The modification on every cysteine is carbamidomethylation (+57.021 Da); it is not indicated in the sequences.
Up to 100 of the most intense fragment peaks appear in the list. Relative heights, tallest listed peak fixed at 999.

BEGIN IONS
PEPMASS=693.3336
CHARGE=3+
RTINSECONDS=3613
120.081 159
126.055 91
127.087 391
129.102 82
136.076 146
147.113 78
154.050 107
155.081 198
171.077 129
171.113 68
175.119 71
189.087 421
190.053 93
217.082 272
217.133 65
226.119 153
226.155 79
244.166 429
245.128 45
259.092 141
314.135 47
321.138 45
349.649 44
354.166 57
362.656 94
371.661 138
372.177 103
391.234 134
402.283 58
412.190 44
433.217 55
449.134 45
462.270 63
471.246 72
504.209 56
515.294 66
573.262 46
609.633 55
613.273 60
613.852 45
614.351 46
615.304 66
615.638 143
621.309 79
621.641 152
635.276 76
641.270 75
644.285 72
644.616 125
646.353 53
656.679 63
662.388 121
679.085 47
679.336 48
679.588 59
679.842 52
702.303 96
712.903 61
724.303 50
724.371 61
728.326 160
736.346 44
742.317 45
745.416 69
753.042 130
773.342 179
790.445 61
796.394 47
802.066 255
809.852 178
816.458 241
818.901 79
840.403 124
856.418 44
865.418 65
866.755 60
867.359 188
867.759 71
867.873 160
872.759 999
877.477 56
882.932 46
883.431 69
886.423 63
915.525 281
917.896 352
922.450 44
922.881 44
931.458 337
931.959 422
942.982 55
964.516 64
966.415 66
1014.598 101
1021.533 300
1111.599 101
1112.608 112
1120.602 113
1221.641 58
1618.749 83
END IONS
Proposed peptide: SEPQYDHTVGSSQSLAFPK (confidence 99%)
Mods: none
Calculated monoisotopic mass: 2076.9752 Da
Error: +1.8 ppm
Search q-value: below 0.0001
Precursor neutral mass: 2076.979 Da
Labelled peaks:
- 147.113: y1
- 244.166: y2
- 391.234: y3
- 462.270: y4
- 662.388: y6
- 790.445: y7
- 877.477: y8
- 964.516: y9
- 1021.533: y10
- 1120.602: y11
- 1221.641: y12
- 818.901: y15^2
- 882.932: y16^2
- 931.458: y17^2
- 621.309: y17^3
- 217.082: b2
- 314.135: b3
- 129.102: y1-18
- 226.155: y2-18
- 922.450: y17-18^2
- 189.087: a2
- 504.209: internal-PQYD
- 641.270: internal-PQYDH
- 742.317: internal-PQYDHT
- 120.081: imm(F)
- 136.076: imm(Y)
- 621.641: y17^3+i
- 883.431: y16^2+i
- 931.959: y17^2+i
Likely interfering peptide: EELVVAVEDVRK, charge 2, m/z 693.39; its peaks: b2 259.092, b3 372.177, y3 402.283, b4 471.246, y5 646.353, y6 745.416, y7 816.458, y8 915.525, y9 1014.598

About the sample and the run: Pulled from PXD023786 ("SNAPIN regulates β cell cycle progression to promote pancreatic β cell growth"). Sample source (organism): Mus musculus. Sample details: strain: Min6; material: pancreatic beta cell line cells; treatment: anti-Flag pull-down; extract: Flag immunoprecipitation eluate. The digestion used trypsin. Mass spectrometer Orbitrap Fusion Lumos, fragmentation HCD.